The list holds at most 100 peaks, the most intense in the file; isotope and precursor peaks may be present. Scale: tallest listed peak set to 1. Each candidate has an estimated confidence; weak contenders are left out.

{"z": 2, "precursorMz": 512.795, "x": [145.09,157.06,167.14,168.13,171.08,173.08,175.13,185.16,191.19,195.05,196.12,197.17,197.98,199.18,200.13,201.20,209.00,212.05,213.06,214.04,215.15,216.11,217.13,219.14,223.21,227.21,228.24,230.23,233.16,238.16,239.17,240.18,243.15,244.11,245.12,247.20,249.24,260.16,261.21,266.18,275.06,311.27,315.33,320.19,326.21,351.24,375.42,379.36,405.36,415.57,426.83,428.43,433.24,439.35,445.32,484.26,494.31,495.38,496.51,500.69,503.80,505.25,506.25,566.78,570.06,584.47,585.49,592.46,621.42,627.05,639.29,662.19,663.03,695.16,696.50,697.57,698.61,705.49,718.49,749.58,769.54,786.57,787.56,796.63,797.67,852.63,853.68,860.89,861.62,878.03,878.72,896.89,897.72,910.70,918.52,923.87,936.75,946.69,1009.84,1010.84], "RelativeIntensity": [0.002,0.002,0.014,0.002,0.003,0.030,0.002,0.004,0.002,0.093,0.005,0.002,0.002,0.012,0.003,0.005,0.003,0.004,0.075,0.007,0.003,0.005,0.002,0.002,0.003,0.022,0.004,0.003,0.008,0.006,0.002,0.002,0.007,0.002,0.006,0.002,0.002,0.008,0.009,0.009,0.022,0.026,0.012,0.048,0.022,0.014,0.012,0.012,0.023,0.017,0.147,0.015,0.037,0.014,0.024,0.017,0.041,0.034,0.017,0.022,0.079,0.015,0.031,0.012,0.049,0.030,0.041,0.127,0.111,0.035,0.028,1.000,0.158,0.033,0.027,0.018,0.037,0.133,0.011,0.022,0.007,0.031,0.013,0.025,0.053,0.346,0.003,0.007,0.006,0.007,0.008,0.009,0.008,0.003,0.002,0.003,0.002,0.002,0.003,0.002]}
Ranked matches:
- TAFLFNALK [98%]
Modified residues: none | Chemical formula: C50H77N11O12 | Monoisotopic mass: 1023.5753 Da | Share of listed intensity explained: 29% | Bonds covered: 4 of 8 | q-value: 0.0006 | Protein match: Probable ergothioneine transporter EgtUBC (NWMN_0691, A0A0H3KF25) | Protein positions: 274-282 | Species: Staphylococcus aureus | Observed mass: 1023.575 Da | Stretches of unproven order: T1-A2, N6-K9
Assigned peaks: 445.32 is y4; 592.46 is y5; 705.49 is y6; 852.63 is y7; 426.83 is y7^2; 173.08 is b2; 320.19 is b3; 433.24 is b4; 405.36 is a4; 503.80 is prec-H2O^2; 853.68 is y7 iso1

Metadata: The sample derives from Staphylococcus aureus subsp. aureus str. Newman. Sample conditions: strain: Newman; material: cells; medium: chemically defined medium without methionine; treatment: methionine addition after methionine deprivation; dose: 10 mM methionine. Enzyme used for proteolysis: trypsin. MS2 resolution: low (0.5 m/z tolerance).